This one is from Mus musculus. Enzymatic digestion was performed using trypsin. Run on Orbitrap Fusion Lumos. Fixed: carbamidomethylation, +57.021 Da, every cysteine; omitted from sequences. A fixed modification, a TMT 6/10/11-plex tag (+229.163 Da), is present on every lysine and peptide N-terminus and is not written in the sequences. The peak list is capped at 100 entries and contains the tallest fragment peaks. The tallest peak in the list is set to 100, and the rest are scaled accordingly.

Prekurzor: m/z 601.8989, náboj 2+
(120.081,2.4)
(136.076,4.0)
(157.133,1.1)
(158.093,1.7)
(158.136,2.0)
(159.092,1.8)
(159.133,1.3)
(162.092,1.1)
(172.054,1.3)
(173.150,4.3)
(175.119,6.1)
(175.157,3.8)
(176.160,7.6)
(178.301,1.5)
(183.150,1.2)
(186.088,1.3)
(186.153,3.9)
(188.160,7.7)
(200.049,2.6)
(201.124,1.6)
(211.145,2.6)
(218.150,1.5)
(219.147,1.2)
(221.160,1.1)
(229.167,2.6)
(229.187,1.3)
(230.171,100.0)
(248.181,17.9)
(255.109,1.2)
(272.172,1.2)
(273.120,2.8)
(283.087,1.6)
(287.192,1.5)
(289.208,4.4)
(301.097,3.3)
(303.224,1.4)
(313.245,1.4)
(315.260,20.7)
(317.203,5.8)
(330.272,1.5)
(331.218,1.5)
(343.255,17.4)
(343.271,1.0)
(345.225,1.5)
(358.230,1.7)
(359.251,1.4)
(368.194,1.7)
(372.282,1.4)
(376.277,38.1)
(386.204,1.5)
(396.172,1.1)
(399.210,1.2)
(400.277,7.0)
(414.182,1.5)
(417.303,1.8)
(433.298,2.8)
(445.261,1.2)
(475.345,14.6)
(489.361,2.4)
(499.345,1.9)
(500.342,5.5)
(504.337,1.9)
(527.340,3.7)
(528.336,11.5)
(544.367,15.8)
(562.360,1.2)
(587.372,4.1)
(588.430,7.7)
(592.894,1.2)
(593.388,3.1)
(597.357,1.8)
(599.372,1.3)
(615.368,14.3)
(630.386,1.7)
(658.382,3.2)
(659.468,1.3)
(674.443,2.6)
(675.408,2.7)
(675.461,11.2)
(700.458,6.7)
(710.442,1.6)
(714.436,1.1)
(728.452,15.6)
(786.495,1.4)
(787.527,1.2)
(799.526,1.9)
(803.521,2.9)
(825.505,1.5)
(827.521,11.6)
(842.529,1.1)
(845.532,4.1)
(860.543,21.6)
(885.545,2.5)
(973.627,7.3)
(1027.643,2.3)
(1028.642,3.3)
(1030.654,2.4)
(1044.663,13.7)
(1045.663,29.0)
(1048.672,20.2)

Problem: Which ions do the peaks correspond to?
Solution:
| m/z | ion |
|---|---|
| 376.277 | y(1)+ +K |
| 475.345 | y(2)+ +V |
| 588.430 | y(3)+ +L |
| 675.461 | y(4)+ +S |
| 803.521 | y(5)+ +Q |
| 860.543 | y(6)+ +G |
| 343.255 | b(1)+ +I |
| 400.277 | b(2)+ +G |
| 528.336 | b(3)+ +Q |
| 615.368 | b(4)+ +S |
| 728.452 | b(5)+ +L |
| 827.521 | b(6)+ +V |
| 359.251 | y(1)-NH3+ |
| 786.495 | y(5)-NH3+ |
| 842.529 | y(6)-H2O+ |
| 597.357 | b(4)-H2O+ |
| 710.442 | b(5)-H2O+ |
| 315.260 | a(1)+ |
| 372.282 | a(2)+ |
| 500.342 | a(3)+ |
| 587.372 | a(4)+ |
| 700.458 | a(5)+ |
| 799.526 | a(6)+ |
| 592.894 | prec-H2O++ |
| 593.388 | prec-NH3++ |
| 255.109 | int. GQS-H2O |
| 273.120 | int. GQS |
| 386.204 | int. GQSL |
| 230.171 | tag ion |

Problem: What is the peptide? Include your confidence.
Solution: IGQSLVK (high)

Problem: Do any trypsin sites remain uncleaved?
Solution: No site was missed.

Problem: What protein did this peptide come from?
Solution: Huntingtin-associated protein 1 (Hap1, O35668), residues 166 to 172.

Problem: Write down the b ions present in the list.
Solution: b1, b2, b3, b4, b5 and b6.

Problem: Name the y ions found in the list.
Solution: y1, y2, y3, y4, y5 and y6.